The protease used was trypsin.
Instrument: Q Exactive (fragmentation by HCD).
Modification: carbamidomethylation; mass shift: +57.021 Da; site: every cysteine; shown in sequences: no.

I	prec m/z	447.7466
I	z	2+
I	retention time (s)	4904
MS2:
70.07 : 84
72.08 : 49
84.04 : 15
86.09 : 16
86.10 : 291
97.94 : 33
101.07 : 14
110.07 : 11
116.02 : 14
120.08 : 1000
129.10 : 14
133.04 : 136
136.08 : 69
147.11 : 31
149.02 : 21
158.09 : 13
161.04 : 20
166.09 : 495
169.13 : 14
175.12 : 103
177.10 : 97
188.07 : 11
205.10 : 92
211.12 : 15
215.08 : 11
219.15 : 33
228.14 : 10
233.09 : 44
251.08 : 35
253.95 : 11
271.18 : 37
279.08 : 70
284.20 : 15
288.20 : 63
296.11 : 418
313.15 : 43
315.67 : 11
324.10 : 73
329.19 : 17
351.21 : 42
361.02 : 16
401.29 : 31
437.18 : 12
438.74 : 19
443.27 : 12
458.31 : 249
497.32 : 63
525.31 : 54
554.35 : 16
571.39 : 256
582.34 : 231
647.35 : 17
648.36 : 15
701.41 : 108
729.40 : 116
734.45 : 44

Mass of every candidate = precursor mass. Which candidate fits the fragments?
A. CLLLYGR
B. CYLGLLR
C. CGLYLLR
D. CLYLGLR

The answer is B.

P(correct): 99%
Annotation: 175.12 = y1, 288.20 = y2, 401.29 = y3, 458.31 = y4, 571.39 = y5, 734.45 = y6, 324.10 = b2, 437.18 = b3, 158.09 = y1-NH3, 271.18 = y2-NH3, 133.04 = a1, 296.11 = a2, 438.74 = prec-H2O(2+), 284.20 = int. LGL, 86.10 = immonium L/I, 136.08 = immonium Y